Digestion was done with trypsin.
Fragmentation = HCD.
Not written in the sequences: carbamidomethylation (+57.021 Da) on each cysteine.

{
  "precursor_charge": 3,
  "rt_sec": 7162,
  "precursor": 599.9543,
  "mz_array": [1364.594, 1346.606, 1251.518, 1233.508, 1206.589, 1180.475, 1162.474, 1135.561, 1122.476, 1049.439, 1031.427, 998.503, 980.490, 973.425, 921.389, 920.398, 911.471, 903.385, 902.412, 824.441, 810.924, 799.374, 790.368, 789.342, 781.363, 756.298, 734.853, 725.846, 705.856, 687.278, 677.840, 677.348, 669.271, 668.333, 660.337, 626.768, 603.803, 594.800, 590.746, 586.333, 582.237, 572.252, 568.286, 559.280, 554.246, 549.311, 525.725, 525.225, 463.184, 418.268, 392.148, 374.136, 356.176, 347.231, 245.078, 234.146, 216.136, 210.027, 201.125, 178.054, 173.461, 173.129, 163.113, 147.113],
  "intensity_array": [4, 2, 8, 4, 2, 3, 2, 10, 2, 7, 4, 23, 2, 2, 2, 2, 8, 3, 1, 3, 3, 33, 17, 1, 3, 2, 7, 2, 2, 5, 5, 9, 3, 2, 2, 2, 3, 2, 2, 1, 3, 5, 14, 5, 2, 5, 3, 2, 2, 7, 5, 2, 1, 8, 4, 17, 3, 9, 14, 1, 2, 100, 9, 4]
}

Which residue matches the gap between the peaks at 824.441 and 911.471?
For a gap of 87.030, the match is serine (S), with residue mass 87.032.

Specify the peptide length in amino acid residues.
16 amino acid residues.

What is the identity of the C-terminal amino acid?
The residue is lysine (K).

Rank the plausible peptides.
- SIEDFAHSSFQMALSK	confident

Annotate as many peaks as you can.
y1 147.113
a2 173.129
b2 201.125
y2-H2O 216.136
y2 234.146
internal ED 245.078
y3 347.231
internal FAH 356.176
internal EDF-H2O 374.136
internal EDF 392.148
y4 418.268
internal EDFA 463.184
y5 549.311
y10-H2O++ 559.280
y10++ 568.286
y11-H2O++ 594.800
y11++ 603.803
y6-NH3 660.337
y12-H2O++ 668.333
y13-H2O++ 725.846
y13++ 734.853
y14-H2O++ 790.368
y14++ 799.374
y7 824.441
y8 911.471
y9-H2O 980.490
y9 998.503
y10 1135.561

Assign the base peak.
m/z 173.129 corresponds to a2, i.e. the first 2 residues (SI), charge 1+, minus CO.

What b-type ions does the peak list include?
b2.